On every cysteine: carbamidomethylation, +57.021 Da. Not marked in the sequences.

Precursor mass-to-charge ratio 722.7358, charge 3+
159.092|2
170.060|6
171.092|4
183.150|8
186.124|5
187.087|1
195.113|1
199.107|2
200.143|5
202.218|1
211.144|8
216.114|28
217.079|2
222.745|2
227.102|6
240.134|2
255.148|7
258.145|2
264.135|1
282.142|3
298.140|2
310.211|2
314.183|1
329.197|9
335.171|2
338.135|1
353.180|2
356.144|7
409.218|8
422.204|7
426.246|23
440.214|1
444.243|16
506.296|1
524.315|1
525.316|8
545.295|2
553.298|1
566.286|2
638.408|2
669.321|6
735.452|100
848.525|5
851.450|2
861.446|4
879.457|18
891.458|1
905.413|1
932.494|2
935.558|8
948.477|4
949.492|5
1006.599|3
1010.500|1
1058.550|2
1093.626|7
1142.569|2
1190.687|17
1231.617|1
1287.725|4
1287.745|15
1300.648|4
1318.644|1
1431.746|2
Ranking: {"GKQPEEPLPPSASLPLVPGPR": "firm"}
Molecular formula: C98H160N26O29 | Calculated monoisotopic mass: 2165.1845 Da | Mass error: +0.5 ppm | Matched intensity: 73% | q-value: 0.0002 | From protein: Kelch domain-containing protein (BJF96_g7281, A0A2J8BXE7) | Residues: 200-220 | Measured neutral mass: 2165.186 Da
Peak annotations:
mz,ion
183.150,internal PL-CO
186.124,b2+
195.113,internal PP
199.107,internal PE-CO
211.144,internal PL
227.102,internal PE
255.148,y2-NH3+
264.135,internal PPS-H2O
282.142,internal PPS
310.211,internal PLV
314.183,b3+
329.197,y3+
338.135,internal PEE-H2O
353.180,internal PPSA
356.144,internal PEE
409.218,y4-NH3+
426.246,y4+
440.214,internal PPSAS
525.316,y5+
553.298,internal PPSASL
638.408,y6+
669.321,b6+
735.452,y7+
848.525,y8+
861.446,b8-H2O+
879.457,b8+
935.558,y9+
1006.599,y10+
1093.626,y11+
1142.569,b11-H2O+
1190.687,y12+
1231.617,b12+
1287.745,y13+
1300.648,b13-H2O+
1318.644,b13+
1431.746,b14+

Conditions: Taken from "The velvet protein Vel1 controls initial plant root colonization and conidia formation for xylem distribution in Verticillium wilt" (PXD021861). The analysed material came from Verticillium dahliae JR2. Sample conditions: strain: JR2; material: mycelium; medium: potato dextrose medium; time: 72 h growth; extract: GFP-Trap affinity pull-down. The protease here was trypsin. Instrument for these spectra: Q Exactive HF. Multiply charged fragments may be listed at their singly charged m/z, since the data were charge-deconvoluted.